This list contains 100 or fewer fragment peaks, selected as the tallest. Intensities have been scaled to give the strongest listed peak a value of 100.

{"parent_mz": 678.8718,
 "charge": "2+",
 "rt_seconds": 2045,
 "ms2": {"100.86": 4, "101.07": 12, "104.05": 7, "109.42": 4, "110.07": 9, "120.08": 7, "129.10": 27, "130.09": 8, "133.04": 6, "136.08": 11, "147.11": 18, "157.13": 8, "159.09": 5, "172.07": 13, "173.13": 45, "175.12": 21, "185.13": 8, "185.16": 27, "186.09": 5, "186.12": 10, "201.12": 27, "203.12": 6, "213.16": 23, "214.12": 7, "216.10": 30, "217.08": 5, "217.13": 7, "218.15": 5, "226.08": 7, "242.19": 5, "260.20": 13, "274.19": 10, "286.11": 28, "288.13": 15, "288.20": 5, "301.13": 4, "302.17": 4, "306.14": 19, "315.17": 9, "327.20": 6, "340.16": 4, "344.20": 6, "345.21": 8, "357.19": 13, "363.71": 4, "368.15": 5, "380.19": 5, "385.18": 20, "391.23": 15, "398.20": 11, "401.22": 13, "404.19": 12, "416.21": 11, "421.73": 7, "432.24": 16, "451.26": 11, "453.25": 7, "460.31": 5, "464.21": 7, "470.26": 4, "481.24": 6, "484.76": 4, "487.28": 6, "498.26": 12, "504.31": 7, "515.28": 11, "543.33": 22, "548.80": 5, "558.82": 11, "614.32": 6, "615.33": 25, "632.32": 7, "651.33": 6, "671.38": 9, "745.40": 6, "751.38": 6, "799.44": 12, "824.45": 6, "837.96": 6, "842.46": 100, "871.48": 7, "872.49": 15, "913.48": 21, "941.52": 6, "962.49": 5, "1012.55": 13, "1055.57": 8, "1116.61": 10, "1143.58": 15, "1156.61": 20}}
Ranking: {"TVTNVPLAESPTK": "99%"}
Modified residues: none | Precursor error: -0.4 ppm | Share of listed intensity explained: 35% | Backbone bonds with an ion: 9 of 12 | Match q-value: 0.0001 | Stretches of unproven order: T1-V2, A8-E9, P11-T12
Identified fragments:
* 842.46 = y8
* 173.13 = a2
* 201.12 = b2
* 129.10 = y1-H2O
* 1156.61 = y11
* 147.11 = y1
* 432.24 = y4
* 498.26 = b5-NH3
* 515.28 = b5
* 416.21 = b4
* 398.20 = b4-H2O
* 315.17 = internal VTN
* 345.21 = y3
* 130.09 = y1-NH3
* 1055.57 = y10
* 632.32 = y6
* 421.73 = y8^2
* 824.45 = y8-H2O
* 487.28 = a5
* 745.40 = y7
* 941.52 = y9
* 327.20 = y3-H2O
* 302.17 = b3

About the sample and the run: The sample was obtained from Actinia fragacea. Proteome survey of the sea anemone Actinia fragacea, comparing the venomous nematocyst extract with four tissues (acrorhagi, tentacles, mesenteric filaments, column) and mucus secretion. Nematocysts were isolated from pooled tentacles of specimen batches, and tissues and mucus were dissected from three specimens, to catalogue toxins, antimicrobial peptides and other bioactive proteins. Conditions of this sample: material: nematocysts; extract: SDT buffer protein extract, trypsin digest. Digestion enzyme: trypsin. Run on Q Exactive HF.